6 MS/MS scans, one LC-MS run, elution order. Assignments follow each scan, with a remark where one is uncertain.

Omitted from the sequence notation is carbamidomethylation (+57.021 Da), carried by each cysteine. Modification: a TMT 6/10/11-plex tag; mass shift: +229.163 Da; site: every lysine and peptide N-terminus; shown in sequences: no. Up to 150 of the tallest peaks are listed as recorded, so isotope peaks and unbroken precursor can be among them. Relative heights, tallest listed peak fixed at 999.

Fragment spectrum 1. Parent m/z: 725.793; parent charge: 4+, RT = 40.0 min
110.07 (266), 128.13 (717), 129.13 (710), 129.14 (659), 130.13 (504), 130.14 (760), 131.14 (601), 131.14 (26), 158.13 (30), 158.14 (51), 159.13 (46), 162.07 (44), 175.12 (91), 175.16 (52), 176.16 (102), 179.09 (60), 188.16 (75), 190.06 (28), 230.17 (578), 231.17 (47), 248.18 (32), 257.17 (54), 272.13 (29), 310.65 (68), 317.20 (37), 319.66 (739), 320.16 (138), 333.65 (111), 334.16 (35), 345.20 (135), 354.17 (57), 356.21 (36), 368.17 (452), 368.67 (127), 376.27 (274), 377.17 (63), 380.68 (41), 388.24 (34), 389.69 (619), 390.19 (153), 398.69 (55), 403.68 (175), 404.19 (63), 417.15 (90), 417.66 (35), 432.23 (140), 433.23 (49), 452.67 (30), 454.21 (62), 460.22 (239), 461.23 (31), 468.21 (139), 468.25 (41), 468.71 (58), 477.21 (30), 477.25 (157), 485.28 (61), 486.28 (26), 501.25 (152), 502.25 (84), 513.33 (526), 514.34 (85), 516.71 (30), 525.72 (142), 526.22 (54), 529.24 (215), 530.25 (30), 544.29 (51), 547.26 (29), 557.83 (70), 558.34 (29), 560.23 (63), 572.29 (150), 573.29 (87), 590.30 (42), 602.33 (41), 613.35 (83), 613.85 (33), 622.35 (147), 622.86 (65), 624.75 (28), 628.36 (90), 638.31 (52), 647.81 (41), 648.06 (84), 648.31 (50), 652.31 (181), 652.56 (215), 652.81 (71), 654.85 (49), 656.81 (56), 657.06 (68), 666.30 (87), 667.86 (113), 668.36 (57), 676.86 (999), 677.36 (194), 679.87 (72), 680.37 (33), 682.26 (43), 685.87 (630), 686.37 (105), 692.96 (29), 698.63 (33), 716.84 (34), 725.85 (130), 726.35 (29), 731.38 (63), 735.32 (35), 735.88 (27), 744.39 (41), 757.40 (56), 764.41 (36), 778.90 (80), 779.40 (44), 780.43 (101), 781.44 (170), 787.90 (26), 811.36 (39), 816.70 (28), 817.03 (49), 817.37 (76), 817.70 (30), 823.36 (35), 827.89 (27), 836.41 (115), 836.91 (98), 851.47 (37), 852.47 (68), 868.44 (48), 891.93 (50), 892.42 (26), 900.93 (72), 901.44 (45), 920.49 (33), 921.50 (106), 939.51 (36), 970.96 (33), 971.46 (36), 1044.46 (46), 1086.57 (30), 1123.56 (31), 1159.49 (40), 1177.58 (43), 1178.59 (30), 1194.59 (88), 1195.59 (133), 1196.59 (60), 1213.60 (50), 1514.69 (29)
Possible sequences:
- DDS(+79.97)HS(+79.97)AEDS(+79.97)EDEKEDHK (95%)
PTMs: phosphorylation on S3, phosphorylation on S5 and phosphorylation on S9
Monoisotopic mass: 2899.1444 Da
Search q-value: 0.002
Protein: Nuclear ubiquitous casein and cyclin-dependent kinase substrate 1 (NUCKS1, Q9H1E3)
Order taken from the database: S3-D8
Peak labels:
| m/z | ion |
|---|---|
| 376.27 | y1 |
| 513.33 | y2 |
| 257.17 | y2 2+ |
| 628.36 | y3 |
| 757.40 | y4 |
| 557.83 | y5 2+ |
| 622.35 | y6 2+ |
| 679.87 | y7 2+ |
| 744.39 | y8 2+ |
| 827.89 | y9 2+ |
| 345.20 | b1 |
| 460.22 | b2 |
| 613.35 | y6-H2O 2+ |
| 778.90 | y9-H3PO4 2+ |
| 836.41 | y10-H3PO4 2+ |
| 900.93 | y11-H3PO4 2+ |
| 529.24 | b3-H3PO4 |
| 666.30 | b4-H3PO4 |
| 333.65 | b4-H3PO4 2+ |
| 417.15 | b5-H3PO4 2+ |
| 452.67 | b6-H3PO4 2+ |
| 317.20 | a1 |
| 432.23 | a2 |
| 602.33 | int DEK |
| 731.38 | int EDEK |
| 110.07 | immonium H |
| 230.17 | whole tag |
| 128.13 | reporter |
| 129.13 | reporter |
| 129.14 | reporter |
| 130.13 | reporter |
| 130.14 | reporter |
| 131.14 | reporter |
| 131.14 | reporter |
| 231.17 | whole tag iso1 |
| 334.16 | b4-H3PO4 2+ iso1 |
| 417.66 | b5-H3PO4 2+ iso1 |
| 433.23 | a2 iso1 |
| 461.23 | b2 iso1 |
| 514.34 | y2 iso1 |
| 530.25 | b3-H3PO4 iso1 |
| 558.34 | y5 2+ iso1 |
| 613.85 | y6-H2O 2+ iso1 |
| 622.86 | y6 2+ iso1 |
| 680.37 | y7 2+ iso1 |
| 779.40 | y9-H3PO4 2+ iso1 |
| 836.91 | y10-H3PO4 2+ iso1 |
| 901.44 | y11-H3PO4 2+ iso1 |

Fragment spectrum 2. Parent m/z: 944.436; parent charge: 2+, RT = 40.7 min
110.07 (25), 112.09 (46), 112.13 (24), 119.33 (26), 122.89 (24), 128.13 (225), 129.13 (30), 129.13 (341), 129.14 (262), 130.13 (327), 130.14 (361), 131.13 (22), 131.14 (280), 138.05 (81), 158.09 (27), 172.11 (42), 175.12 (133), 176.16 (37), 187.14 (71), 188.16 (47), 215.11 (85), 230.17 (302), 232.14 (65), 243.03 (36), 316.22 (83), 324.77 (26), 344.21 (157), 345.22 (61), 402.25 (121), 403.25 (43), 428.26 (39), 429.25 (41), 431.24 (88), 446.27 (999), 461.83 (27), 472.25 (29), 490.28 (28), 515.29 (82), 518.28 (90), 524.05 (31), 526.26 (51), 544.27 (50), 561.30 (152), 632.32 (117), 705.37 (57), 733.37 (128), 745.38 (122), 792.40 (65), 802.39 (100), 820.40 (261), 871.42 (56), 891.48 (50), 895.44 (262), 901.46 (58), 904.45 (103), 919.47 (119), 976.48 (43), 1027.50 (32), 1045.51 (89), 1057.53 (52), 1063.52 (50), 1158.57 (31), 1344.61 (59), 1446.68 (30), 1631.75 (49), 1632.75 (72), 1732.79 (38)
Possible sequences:
- NSSNTSVGSPS(+79.97)N(+0.98)TIGR (90%)
PTMs: phosphorylation on S11 and deamidation on N12
Monoisotopic mass: 1886.8574 Da
Protein: CLIP-associating protein 1 (CLASP1, Q7Z460)
Order taken from the database: P10-S11
Peak labels:
| m/z | ion |
|---|---|
| 175.12 | y1 |
| 232.14 | y2 |
| 345.22 | y3 |
| 446.27 | y4 |
| 561.30 | y5 |
| 344.21 | b1 |
| 431.24 | b2 |
| 518.28 | b3 |
| 632.32 | b4 |
| 733.37 | b5 |
| 820.40 | b6 |
| 919.47 | b7 |
| 976.48 | b8 |
| 1063.52 | b9 |
| 158.09 | y1-NH3 |
| 215.11 | y2-NH3 |
| 428.26 | y4-H2O |
| 429.25 | y4-NH3 |
| 544.27 | y5-NH3 |
| 871.42 | y9-H3PO4 |
| 1057.53 | y11-H3PO4 |
| 1158.57 | y12-H3PO4 |
| 1446.68 | y15-H3PO4 |
| 802.39 | b6-H2O |
| 901.46 | b7-H2O |
| 1045.51 | b9-H2O |
| 1344.61 | b12-H3PO4 |
| 316.22 | a1 |
| 490.28 | a3 |
| 705.37 | a5 |
| 792.40 | a6 |
| 891.48 | a7 |
| 895.44 | prec-H3PO4 2+ |
| 112.09 | immonium R-NH3 |
| 230.17 | whole tag |
| 128.13 | reporter |
| 129.13 | reporter |
| 129.13 | reporter |
| 129.14 | reporter |
| 130.13 | reporter |
| 130.14 | reporter |
| 131.13 | reporter |
| 131.14 | reporter |

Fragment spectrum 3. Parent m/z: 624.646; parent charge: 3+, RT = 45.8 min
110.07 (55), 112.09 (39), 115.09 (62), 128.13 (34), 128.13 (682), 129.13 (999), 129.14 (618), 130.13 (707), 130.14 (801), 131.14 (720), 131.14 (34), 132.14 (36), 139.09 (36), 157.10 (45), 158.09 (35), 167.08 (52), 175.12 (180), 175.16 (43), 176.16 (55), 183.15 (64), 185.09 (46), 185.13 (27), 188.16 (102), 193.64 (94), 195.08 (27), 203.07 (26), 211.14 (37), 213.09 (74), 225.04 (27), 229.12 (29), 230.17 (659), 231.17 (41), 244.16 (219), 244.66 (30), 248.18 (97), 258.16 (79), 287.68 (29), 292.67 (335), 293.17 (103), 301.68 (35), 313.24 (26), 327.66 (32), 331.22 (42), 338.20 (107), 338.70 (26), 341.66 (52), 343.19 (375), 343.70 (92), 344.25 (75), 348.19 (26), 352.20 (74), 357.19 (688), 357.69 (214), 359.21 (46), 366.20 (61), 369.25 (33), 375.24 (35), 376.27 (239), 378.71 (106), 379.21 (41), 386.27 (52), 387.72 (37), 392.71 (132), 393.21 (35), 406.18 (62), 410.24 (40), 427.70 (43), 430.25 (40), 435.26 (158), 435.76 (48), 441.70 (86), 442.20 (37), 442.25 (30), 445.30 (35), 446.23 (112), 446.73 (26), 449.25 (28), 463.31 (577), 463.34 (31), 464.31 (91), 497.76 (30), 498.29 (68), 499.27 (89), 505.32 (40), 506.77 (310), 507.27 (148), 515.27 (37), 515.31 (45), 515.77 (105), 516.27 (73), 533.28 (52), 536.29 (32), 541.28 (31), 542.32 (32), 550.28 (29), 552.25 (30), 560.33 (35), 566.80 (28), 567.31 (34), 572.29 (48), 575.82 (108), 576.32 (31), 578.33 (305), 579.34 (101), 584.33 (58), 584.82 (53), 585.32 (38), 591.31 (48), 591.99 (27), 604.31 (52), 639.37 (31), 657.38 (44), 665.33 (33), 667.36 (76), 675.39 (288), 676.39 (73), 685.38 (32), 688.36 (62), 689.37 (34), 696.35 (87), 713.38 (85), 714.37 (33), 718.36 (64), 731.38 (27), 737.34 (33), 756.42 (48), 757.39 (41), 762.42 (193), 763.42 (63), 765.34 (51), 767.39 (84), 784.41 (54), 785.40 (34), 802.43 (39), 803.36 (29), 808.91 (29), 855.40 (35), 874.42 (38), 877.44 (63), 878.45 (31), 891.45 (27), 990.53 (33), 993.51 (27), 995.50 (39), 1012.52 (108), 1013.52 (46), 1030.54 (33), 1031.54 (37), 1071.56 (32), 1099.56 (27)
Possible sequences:
- RES(+79.97)EALDSPNSK selected as M+1 (75%)
- something else (25%)
Peak labels:
| m/z | ion |
|---|---|
| 376.27 | y1 |
| 463.31 | y2 |
| 386.27 | b1 |
| 193.64 | b1 2+ |
| 515.31 | b2 |
| 258.16 | b2 2+ |
| 341.66 | b3 2+ |
| 406.18 | b4 2+ |
| 441.70 | b5 2+ |
| 445.30 | y2-H2O |
| 560.33 | y3-NH3 |
| 657.38 | y4-NH3 |
| 498.29 | b2-NH3 |
| 584.33 | b3-H3PO4 |
| 292.67 | b3-H3PO4 2+ |
| 713.38 | b4-H3PO4 |
| 357.19 | b4-H3PO4 2+ |
| 784.41 | b5-H3PO4 |
| 392.71 | b5-H3PO4 2+ |
| 449.25 | b6-H3PO4 2+ |
| 1012.52 | b7-H3PO4 |
| 506.77 | b7-H3PO4 2+ |
| 1099.56 | b8-H3PO4 |
| 550.28 | b8-H3PO4 2+ |
| 112.09 | immonium R-NH3 |
| 230.17 | whole tag |
| 128.13 | reporter |
| 128.13 | reporter |
| 129.13 | reporter |
| 129.14 | reporter |
| 130.13 | reporter |
| 130.14 | reporter |
| 131.14 | reporter |
| 131.14 | reporter |
| 132.14 | reporter iso1 |
| 231.17 | whole tag iso1 |
| 293.17 | b3-H3PO4 2+ iso1 |
| 357.69 | b4-H3PO4 2+ iso1 |
| 393.21 | b5-H3PO4 2+ iso1 |
| 442.20 | b5 2+ iso1 |
| 464.31 | y2 iso1 |
| 507.27 | b7-H3PO4 2+ iso1 |
| 1013.52 | b7-H3PO4 iso1 |

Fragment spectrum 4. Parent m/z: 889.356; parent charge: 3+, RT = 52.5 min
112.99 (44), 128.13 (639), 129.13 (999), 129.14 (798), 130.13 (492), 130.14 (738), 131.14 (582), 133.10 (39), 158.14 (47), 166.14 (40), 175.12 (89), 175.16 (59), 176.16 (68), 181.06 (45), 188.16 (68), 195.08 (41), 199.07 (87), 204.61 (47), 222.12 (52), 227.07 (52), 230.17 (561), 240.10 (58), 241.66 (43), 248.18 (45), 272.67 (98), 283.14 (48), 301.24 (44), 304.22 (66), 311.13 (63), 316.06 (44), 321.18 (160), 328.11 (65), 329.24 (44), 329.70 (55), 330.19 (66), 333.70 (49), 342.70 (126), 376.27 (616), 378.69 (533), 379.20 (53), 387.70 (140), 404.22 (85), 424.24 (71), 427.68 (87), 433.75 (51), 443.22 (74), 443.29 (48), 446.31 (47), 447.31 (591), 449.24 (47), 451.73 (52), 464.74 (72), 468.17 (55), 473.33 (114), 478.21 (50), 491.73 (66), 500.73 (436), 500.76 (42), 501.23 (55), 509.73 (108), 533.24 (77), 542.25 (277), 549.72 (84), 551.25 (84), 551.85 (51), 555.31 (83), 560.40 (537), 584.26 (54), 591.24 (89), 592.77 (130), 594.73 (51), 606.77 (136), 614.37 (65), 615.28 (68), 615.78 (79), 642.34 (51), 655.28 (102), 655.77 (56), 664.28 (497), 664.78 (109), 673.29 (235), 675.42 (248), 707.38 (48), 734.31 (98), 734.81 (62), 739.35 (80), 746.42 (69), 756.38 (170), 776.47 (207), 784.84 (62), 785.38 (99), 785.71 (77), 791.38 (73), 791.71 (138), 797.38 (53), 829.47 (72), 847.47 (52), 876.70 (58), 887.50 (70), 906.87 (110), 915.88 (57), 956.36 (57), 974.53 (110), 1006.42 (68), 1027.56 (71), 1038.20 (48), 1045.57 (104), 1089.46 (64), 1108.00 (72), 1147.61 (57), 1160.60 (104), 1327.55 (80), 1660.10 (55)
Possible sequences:
- GRES(+79.97)DEDT(+79.97)EDAS(+79.97)ETDLAK (95%)
PTMs: phosphorylation on S4, phosphorylation on T8 and phosphorylation on S12
Monoisotopic mass: 2665.0488 Da
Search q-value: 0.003
Protein: Sin3 histone deacetylase corepressor complex component SDS3 (SUDS3, Q9H7L9)
Order taken from the database: G1-R2, E3-D5, E6-D7, T8-E13
Peak labels:
| m/z | ion |
|---|---|
| 376.27 | y1 |
| 447.31 | y2 |
| 560.40 | y3 |
| 675.42 | y4 |
| 776.47 | y5 |
| 443.29 | b2 |
| 427.68 | b5 2+ |
| 549.72 | b7 2+ |
| 887.50 | y6-H2O |
| 974.53 | y7-H3PO4 |
| 1045.57 | y8-H3PO4 |
| 1160.60 | y9-H3PO4 |
| 555.31 | b3-NH3 |
| 321.18 | b4-H3PO4 2+ |
| 756.38 | b5-H3PO4 |
| 378.69 | b5-H3PO4 2+ |
| 443.22 | b6-H3PO4 2+ |
| 500.73 | b7-H3PO4 2+ |
| 591.24 | b8-H3PO4 2+ |
| 230.17 | whole tag |
| 128.13 | reporter |
| 129.13 | reporter |
| 129.14 | reporter |
| 130.13 | reporter |
| 130.14 | reporter |
| 131.14 | reporter |
| 379.20 | b5-H3PO4 2+ iso1 |
| 501.23 | b7-H3PO4 2+ iso1 |

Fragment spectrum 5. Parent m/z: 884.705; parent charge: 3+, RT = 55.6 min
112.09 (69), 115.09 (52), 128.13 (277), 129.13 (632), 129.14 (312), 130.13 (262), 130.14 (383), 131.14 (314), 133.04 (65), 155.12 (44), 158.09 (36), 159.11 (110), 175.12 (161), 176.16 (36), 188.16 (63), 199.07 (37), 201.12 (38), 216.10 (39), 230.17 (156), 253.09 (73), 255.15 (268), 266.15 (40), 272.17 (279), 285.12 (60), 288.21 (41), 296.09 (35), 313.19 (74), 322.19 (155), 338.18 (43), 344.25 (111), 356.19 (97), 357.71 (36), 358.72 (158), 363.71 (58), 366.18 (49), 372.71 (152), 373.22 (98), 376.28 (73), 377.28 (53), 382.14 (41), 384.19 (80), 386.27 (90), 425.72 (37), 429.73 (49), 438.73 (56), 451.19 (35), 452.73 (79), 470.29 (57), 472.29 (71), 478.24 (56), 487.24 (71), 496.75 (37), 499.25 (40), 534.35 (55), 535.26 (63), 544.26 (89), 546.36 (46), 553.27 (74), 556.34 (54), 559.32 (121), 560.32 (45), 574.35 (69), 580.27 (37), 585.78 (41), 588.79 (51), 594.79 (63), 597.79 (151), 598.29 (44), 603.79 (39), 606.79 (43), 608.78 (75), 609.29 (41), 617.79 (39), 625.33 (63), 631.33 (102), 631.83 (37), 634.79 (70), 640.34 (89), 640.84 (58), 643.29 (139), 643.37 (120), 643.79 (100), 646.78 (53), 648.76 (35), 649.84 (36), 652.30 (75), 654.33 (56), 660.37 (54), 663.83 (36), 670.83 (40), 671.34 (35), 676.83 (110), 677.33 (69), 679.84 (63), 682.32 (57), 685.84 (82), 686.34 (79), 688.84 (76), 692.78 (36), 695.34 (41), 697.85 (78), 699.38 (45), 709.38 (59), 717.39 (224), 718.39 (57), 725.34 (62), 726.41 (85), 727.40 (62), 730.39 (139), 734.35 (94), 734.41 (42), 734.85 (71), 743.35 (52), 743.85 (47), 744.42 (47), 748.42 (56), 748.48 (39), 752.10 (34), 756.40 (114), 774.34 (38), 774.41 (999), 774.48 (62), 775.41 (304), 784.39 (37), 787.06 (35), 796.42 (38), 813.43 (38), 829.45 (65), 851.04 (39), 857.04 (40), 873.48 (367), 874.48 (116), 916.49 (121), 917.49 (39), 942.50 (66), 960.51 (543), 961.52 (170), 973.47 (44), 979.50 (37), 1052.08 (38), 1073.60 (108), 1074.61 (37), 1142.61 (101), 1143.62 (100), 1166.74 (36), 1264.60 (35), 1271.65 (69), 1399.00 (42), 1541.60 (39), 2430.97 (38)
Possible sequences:
- RTSS(+79.97)TCS(+79.97)NES(+79.97)LSVGGTSVTPR (90%)
PTMs: phosphorylation on S4, phosphorylation on S7 and phosphorylation on S10
Monoisotopic mass: 2651.0903 Da
Protein: TBC1 domain family member 4 (TBC1D4, O60343)
Order taken from the database: T2-S3, S4-S10
Peak labels:
| m/z | ion |
|---|---|
| 175.12 | y1 |
| 272.17 | y2 |
| 373.22 | y3 |
| 472.29 | y4 |
| 559.32 | y5 |
| 660.37 | y6 |
| 717.39 | y7 |
| 774.41 | y8 |
| 873.48 | y9 |
| 960.51 | y10 |
| 1073.60 | y11 |
| 386.27 | b1 |
| 574.35 | b3 |
| 158.09 | y1-NH3 |
| 255.15 | y2-NH3 |
| 356.19 | y3-NH3 |
| 699.38 | y7-H2O |
| 756.40 | y8-H2O |
| 942.50 | y10-H2O |
| 1142.61 | y12-H3PO4 |
| 1271.65 | y13-H3PO4 |
| 470.29 | b2-NH3 |
| 556.34 | b3-H2O |
| 643.37 | b4-H3PO4 |
| 322.19 | b4-H3PO4 2+ |
| 744.42 | b5-H3PO4 |
| 372.71 | b5-H3PO4 2+ |
| 452.73 | b6-H3PO4 2+ |
| 546.36 | a3 |
| 201.12 | int LS |
| 216.10 | int GGT |
| 112.09 | immonium R-NH3 |
| 133.04 | immonium C(cam) |
| 230.17 | whole tag |
| 128.13 | reporter |
| 129.13 | reporter |
| 129.14 | reporter |
| 130.13 | reporter |
| 130.14 | reporter |
| 131.14 | reporter |
| 560.32 | y5 iso1 |
| 718.39 | y7 iso1 |
| 775.41 | y8 iso1 |
| 874.48 | y9 iso1 |
| 961.52 | y10 iso1 |
| 1074.61 | y11 iso1 |
| 1143.62 | y12-H3PO4 iso1 |

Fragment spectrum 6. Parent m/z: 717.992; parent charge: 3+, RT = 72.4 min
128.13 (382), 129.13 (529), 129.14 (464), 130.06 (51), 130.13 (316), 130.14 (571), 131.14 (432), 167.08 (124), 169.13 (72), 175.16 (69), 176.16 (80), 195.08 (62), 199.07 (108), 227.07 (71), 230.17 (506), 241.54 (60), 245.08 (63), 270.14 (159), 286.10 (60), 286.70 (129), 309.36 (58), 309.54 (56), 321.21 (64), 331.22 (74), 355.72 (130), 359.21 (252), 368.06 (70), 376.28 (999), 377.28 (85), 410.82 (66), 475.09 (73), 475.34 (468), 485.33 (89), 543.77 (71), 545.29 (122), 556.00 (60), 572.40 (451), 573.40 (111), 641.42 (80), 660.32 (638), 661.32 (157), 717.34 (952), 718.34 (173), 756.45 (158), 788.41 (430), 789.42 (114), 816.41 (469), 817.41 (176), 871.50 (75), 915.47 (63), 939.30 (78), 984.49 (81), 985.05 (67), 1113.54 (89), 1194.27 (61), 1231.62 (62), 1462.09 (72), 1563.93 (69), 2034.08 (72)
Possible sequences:
- EWN(+0.98)GVVS(+79.97)ES(+79.97)DSPVK (40%)
- something else (60%)
Peak labels:
| m/z | ion |
|---|---|
| 376.28 | y1 |
| 475.34 | y2 |
| 572.40 | y3 |
| 286.70 | y3 2+ |
| 359.21 | b1 |
| 545.29 | b2 |
| 660.32 | b3 |
| 816.41 | b5 |
| 915.47 | b6 |
| 641.42 | y4-H2O |
| 321.21 | y4-H2O 2+ |
| 756.45 | y5-H2O |
| 984.49 | b7-H3PO4 |
| 1113.54 | b8-H3PO4 |
| 331.22 | a1 |
| 788.41 | a5 |
| 230.17 | whole tag |
| 128.13 | reporter |
| 129.13 | reporter |
| 129.14 | reporter |
| 130.13 | reporter |
| 130.14 | reporter |
| 131.14 | reporter |
| 377.28 | y1 iso1 |
| 573.40 | y3 iso1 |
| 661.32 | b3 iso1 |
| 789.42 | a5 iso1 |
| 817.41 | b5 iso1 |

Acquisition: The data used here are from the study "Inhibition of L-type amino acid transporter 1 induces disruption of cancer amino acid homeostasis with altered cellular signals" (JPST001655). The sample was obtained from Homo sapiens. Sample conditions: material: biliary tract cancer cells; strain: KKU-100; time: 30 min; extract: Fe(III)-IMAC phosphopeptide enrichment. The proteins were cleaved with trypsin. Recorded on Q Exactive.